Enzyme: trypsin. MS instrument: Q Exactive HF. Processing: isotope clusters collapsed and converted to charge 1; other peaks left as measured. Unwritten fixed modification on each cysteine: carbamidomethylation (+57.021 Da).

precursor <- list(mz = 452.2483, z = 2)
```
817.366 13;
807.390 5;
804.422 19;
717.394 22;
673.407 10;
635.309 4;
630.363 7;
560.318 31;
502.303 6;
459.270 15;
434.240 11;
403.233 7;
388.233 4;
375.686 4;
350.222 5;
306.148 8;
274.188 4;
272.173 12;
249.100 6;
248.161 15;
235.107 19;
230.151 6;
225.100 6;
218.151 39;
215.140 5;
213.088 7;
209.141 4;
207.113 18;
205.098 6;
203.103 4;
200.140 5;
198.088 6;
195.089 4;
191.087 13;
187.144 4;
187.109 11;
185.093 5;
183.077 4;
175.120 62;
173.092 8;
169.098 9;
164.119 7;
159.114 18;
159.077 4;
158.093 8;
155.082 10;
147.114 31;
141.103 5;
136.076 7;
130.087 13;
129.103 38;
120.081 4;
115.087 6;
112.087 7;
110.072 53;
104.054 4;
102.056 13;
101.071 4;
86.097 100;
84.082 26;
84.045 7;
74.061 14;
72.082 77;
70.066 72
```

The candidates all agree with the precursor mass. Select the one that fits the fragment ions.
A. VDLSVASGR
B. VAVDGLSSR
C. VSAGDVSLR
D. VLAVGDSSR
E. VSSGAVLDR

Candidate E, VSSGAVLDR.

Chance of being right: 0.99
Fragment ions: 86.097 (Imm-L/I); 72.082 (Imm-V); 175.120 (y1); 717.394 (y7); 804.422 (y8); 159.114 (a2); 187.109 (b2); 169.098 (b2-H2O); 158.093 (y1-NH3); 630.363 (y6); 403.233 (y3); 112.087 (Imm-R-NH3); 502.303 (y4)